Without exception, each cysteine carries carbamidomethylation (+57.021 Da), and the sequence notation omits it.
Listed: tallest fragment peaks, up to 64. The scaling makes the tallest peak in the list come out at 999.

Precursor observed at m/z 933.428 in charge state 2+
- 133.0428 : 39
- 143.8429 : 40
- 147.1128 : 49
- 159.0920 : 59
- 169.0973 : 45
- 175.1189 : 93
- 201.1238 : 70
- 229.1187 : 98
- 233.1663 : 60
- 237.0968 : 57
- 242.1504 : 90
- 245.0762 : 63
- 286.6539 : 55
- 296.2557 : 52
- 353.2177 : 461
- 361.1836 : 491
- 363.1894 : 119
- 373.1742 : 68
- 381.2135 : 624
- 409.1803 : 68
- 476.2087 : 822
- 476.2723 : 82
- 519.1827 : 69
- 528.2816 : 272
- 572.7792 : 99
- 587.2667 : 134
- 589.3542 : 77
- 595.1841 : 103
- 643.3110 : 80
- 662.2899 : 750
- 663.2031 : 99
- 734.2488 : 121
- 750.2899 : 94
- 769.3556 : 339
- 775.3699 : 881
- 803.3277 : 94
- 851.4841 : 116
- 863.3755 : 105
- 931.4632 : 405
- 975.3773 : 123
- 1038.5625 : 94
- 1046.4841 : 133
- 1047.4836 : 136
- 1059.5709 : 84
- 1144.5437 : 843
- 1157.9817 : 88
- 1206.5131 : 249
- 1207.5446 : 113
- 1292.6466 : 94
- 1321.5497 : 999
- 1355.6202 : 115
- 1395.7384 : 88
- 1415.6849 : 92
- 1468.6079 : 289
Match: QGVLFDCDGVLWN(deam)GER [0.99]
PTMs: deamidation on N13
Calculated mass: 1864.8414 Da
Neutral mass: 1864.841 Da
Residues whose order the peaks leave open: Q1-L4, G9-V10, G14-E15
Peak labels:
- 133.0428 : 39 C(cam) immonium
- 143.8429 : 40 n/a
- 147.1128 : 49 n/a
- 159.0920 : 59 W immonium
- 169.0973 : 45 n/a
- 175.1189 : 93 y1
- 201.1238 : 70 n/a
- 229.1187 : 98 n/a
- 233.1663 : 60 n/a
- 237.0968 : 57 n/a
- 242.1504 : 90 n/a
- 245.0762 : 63 n/a
- 286.6539 : 55 n/a
- 296.2557 : 52 n/a
- 353.2177 : 461 n/a
- 361.1836 : 491 y3
- 363.1894 : 119 n/a
- 373.1742 : 68 n/a
- 381.2135 : 624 b4-NH3
- 409.1803 : 68 n/a
- 476.2087 : 822 y4
- 476.2723 : 82 n/a
- 519.1827 : 69 n/a
- 528.2816 : 272 b5-NH3
- 572.7792 : 99 n/a
- 587.2667 : 134 n/a
- 589.3542 : 77 n/a
- 595.1841 : 103 n/a
- 643.3110 : 80 b6-NH3
- 662.2899 : 750 y5
- 663.2031 : 99 n/a
- 734.2488 : 121 n/a
- 750.2899 : 94 n/a
- 769.3556 : 339 n/a
- 775.3699 : 881 y6
- 803.3277 : 94 b7-NH3
- 851.4841 : 116 n/a
- 863.3755 : 105 n/a
- 931.4632 : 405 y8
- 975.3773 : 123 b9-NH3
- 1038.5625 : 94 n/a
- 1046.4841 : 133 y9
- 1047.4836 : 136 y9 13C
- 1059.5709 : 84 n/a
- 1144.5437 : 843 n/a
- 1157.9817 : 88 n/a
- 1206.5131 : 249 y10
- 1207.5446 : 113 n/a
- 1292.6466 : 94 n/a
- 1321.5497 : 999 y11
- 1355.6202 : 115 n/a
- 1395.7384 : 88 n/a
- 1415.6849 : 92 n/a
- 1468.6079 : 289 y12

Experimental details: The biological source of the sample is Homo sapiens. The experiment used HCD for fragmentation.